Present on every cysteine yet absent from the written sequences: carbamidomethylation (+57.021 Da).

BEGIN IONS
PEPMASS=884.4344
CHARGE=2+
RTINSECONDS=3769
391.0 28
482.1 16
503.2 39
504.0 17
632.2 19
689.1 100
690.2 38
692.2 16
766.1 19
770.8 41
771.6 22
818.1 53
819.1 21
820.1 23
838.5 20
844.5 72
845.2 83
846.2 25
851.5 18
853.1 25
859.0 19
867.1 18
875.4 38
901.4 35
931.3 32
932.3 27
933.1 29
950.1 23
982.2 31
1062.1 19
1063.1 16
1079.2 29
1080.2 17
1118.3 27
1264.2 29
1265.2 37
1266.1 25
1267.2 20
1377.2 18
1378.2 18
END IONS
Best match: NLYIM(+15.99)DALEGETGGIR
Reliability: 0.99
Mods: oxidation on M5
Molecular formula: C75H122N20O27S
Calculated mass: 1766.8509 Da
Mass error: +1.9 ppm
Explained intensity: 54%
Backbone bonds with an ion: 9 of 15
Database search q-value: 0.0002
Precursor neutral mass: 1766.854 Da
Peak identities: 503.2 -> y5 | 632.2 -> y6 | 689.1 -> y7 | 818.1 -> y8 | 931.3 -> y9 | 1264.2 -> y12 | 770.8 -> y14++ | 391.0 -> b3 | 766.1 -> b6 | 950.1 -> b8 | 1079.2 -> b9 | 1265.2 -> b11 | 820.1 -> b7-NH3 | 933.1 -> b8-NH3 | 1118.3 -> b10-H2O | 875.4 -> prec-H2O++ | 690.2 -> y7 iso1 | 1080.2 -> b9 iso1 | 1266.1 -> b11 iso1

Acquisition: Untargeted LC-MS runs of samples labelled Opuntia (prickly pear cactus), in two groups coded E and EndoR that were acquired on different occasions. Digestion of the proteins employed trypsin. The fragments were produced by CID. Fragments were measured at unit resolution, so match them within 0.5 m/z.